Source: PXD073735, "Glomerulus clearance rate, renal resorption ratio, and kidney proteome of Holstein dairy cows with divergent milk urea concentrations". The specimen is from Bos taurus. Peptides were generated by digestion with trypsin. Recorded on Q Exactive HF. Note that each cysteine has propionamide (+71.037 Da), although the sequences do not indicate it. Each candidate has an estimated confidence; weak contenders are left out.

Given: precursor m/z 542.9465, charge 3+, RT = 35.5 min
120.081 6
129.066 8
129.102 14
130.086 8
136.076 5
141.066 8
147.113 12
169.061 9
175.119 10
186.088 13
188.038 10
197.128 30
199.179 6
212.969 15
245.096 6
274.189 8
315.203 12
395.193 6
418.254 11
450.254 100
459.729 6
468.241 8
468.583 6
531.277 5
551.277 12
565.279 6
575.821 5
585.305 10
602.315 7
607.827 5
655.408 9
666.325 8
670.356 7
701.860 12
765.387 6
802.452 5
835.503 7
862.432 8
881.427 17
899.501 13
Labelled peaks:
147.113  y1 +K
450.254  y3 +M[+15.9949]R
565.279  y4 +D
666.325  y5 +T
765.387  y6 +V
551.277  y9(2+) +HAQ
607.827  y10(2+) +L
701.860  y12(2+) +ST
468.241  y12(3+)
862.432  b8
129.102  y1-18
130.086  y1-17
575.821  y10-64(2+)
395.193  b4-18
197.128  a2
Rank 1: [-17.0265]-QISTLHAQVTDM[+15.9949]RK
Assignment confidence: 99%
Molecular formula: C68H115N21O23S | Theoretical neutral mass: 1625.8195 Da | Precursor error: -1.1 ppm | Backbone bonds with an ion: 8 of 13 | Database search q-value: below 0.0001 | Observed mass: 1625.818 Da | Residues the ladder does not order: Q1-I2, S3-T4, H6-Q8, M12-R13